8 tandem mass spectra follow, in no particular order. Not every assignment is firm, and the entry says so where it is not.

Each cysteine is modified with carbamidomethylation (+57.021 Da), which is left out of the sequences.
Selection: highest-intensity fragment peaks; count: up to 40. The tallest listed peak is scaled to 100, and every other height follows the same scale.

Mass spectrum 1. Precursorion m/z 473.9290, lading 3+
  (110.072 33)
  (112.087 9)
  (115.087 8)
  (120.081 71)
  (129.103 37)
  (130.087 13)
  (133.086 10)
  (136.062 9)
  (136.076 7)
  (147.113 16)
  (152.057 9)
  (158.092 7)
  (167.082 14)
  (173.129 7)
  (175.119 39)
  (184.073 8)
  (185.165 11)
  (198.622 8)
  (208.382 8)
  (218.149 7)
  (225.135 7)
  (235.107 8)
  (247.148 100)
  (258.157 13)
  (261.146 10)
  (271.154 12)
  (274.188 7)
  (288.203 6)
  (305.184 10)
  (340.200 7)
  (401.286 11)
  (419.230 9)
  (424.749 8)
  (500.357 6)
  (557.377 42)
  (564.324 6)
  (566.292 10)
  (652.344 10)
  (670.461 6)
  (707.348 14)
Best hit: KGAT(ph)PSQIGVILR [likely]; or KGATPS(ph)QIGVILR [unlikely]
Too few site-determining ions to place the modification firmly.
Ions assigned, assuming the first: 112.087 -> imm R-NH3, 120.081 -> b3-H2O++, 158.092 -> y1-NH3+, 175.119 -> y1+, 288.203 -> y2+, 340.200 -> b4-H3PO4+, 401.286 -> y3+, 500.357 -> y4+, 557.377 -> y5+, 652.344 -> b7-H3PO4+, 670.461 -> y6+

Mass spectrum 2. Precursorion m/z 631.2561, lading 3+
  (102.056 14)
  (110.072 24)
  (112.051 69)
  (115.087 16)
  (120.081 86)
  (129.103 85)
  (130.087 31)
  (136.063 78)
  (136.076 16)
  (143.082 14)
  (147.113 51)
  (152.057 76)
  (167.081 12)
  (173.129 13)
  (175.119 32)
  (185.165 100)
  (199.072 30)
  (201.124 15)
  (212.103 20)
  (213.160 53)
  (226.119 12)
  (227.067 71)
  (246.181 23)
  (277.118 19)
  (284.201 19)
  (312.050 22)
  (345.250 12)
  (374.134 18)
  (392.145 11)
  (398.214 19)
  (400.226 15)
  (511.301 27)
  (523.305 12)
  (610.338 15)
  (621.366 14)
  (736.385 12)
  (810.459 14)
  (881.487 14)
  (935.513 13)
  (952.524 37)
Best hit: not identified

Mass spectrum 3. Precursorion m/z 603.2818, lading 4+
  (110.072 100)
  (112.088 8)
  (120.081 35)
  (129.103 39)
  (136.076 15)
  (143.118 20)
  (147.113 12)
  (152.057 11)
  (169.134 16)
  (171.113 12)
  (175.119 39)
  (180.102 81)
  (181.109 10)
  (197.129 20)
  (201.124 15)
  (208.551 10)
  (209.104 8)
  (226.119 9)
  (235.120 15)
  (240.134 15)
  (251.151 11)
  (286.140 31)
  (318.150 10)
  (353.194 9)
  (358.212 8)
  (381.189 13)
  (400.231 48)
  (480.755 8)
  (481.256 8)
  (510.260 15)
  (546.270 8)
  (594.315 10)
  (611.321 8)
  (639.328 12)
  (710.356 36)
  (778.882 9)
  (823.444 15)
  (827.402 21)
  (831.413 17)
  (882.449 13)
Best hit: none found

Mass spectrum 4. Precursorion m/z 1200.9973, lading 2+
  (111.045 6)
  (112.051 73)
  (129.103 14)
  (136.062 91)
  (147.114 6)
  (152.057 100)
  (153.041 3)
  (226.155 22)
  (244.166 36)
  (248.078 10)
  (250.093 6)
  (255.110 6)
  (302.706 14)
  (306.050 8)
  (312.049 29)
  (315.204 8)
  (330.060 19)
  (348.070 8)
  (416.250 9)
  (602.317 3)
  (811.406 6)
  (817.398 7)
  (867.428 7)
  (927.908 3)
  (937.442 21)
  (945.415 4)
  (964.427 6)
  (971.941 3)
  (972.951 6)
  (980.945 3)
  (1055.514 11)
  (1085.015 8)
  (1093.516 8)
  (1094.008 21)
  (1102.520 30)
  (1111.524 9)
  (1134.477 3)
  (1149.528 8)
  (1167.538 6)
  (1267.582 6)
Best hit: none found

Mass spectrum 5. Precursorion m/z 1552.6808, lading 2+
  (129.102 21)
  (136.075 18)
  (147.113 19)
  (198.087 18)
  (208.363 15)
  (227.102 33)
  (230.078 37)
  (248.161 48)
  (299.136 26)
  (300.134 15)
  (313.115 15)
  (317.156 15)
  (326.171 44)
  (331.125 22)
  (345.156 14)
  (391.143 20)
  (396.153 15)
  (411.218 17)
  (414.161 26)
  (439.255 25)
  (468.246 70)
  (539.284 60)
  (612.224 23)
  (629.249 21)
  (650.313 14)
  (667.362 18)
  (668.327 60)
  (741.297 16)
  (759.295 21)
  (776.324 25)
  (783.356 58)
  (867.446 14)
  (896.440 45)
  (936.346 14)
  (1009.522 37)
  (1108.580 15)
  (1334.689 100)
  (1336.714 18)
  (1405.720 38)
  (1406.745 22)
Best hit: no peptide assigned

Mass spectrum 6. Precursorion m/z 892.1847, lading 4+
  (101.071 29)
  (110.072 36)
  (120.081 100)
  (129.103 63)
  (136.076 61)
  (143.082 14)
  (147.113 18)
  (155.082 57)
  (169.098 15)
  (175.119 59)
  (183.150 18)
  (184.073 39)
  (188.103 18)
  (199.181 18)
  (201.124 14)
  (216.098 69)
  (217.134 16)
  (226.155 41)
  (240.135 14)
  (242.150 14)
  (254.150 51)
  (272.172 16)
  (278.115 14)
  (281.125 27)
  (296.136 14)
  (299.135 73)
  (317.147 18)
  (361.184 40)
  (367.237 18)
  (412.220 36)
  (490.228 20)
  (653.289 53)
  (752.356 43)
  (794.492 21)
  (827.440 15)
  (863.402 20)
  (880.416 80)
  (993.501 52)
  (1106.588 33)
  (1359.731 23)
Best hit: not identified

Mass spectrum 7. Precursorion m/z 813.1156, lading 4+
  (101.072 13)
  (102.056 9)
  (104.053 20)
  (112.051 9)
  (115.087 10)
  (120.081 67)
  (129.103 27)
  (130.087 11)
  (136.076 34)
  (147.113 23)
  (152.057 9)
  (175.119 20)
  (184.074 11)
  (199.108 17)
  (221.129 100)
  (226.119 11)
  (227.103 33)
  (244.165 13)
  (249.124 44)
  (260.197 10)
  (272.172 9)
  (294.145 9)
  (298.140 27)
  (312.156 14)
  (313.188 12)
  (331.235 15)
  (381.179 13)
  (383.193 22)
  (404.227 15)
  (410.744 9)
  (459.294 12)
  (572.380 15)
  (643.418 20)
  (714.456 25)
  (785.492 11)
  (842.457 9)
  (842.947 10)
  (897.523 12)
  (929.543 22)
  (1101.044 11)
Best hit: not identified

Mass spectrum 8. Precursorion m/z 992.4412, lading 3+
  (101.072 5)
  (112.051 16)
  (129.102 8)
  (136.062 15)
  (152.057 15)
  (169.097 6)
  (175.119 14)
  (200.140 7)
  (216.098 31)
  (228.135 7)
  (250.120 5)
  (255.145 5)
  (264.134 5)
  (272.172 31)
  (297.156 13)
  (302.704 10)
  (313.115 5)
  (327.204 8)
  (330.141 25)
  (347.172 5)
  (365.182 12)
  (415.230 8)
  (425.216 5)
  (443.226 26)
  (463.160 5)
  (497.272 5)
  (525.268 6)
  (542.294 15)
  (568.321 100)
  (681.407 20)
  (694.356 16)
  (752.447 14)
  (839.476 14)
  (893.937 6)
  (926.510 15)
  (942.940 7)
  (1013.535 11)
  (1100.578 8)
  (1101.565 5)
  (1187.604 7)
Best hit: SQNLVST(ph)PPST(ph)PSGTSSSSSSSALPAQPR [unlikely]; or SQNLVST(ph)PPSTPS(ph)GTSSSSSSSALPAQPR [unlikely]; or SQNLVST(ph)PPSTPSGTS(ph)SSSSSSALPAQPR [unlikely]; or SQNLVST(ph)PPSTPSGTSS(ph)SSSSSALPAQPR [unlikely]
Too few site-determining ions to place the modification firmly.
Ions assigned, assuming the first: 101.072 -> imm Q, 169.097 -> int. PA, 175.119 -> y1+, 200.140 -> int. NL-CO, 216.098 -> b2+, 228.135 -> int. NL, 255.145 -> y2-NH3+, 272.172 -> y2+, 297.156 -> int. PAQ, 313.115 -> b3-NH3+, 327.204 -> int. NLV, 330.141 -> b3+, 415.230 -> a4+, 425.216 -> b4-H2O+, 443.226 -> b4+, 463.160 -> int. ST(ph)PP, 525.268 -> b5-NH3+, 542.294 -> b5+, 568.321 -> y5+, 681.407 -> y6+, 752.447 -> y7+, 839.476 -> y8+, 893.937 -> y19-H3PO4++, 926.510 -> y9+, 1013.535 -> y10+, 1100.578 -> y11+, 1101.565 -> y11+ 13C, 1187.604 -> y12+

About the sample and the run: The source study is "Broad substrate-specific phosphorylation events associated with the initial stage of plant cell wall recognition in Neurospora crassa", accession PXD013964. The material is from Neurospora crassa. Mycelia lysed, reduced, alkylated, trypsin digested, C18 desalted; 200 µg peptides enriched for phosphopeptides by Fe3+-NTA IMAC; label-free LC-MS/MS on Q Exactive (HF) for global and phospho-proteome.